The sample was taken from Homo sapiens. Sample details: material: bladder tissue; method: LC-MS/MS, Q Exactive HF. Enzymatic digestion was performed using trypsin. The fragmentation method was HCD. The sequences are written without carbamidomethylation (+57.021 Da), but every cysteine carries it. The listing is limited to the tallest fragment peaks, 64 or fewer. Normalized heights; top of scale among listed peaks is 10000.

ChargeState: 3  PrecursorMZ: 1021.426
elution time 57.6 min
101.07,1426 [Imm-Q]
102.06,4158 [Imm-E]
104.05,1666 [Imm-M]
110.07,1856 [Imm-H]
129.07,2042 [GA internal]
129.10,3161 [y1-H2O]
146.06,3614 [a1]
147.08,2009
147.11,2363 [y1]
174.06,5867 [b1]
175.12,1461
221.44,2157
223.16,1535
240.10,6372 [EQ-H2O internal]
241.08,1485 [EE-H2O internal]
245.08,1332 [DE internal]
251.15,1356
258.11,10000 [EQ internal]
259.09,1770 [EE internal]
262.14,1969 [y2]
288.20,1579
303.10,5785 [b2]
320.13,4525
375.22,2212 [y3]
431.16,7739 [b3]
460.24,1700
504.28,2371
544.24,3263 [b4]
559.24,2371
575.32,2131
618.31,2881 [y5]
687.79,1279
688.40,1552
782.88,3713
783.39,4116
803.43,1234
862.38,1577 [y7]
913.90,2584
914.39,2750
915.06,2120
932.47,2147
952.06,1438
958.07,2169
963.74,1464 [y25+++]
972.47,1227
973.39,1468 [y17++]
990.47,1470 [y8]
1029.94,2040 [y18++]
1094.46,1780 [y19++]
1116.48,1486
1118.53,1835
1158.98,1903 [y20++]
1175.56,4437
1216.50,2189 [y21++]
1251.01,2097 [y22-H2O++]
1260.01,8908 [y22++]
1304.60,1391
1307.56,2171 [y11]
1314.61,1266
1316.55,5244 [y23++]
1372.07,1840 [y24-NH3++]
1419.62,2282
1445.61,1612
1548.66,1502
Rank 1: (+42.01)-MEQLSDEEIDHGAEEDSDKEDQDLDK (99%)
Modifications: acetylation on the N-terminus; Theoretical neutral mass: 3061.2466 Da; Backbone bonds with an ion: 16 of 25; Organism: Homo sapiens; Observed mass: 3061.256 Da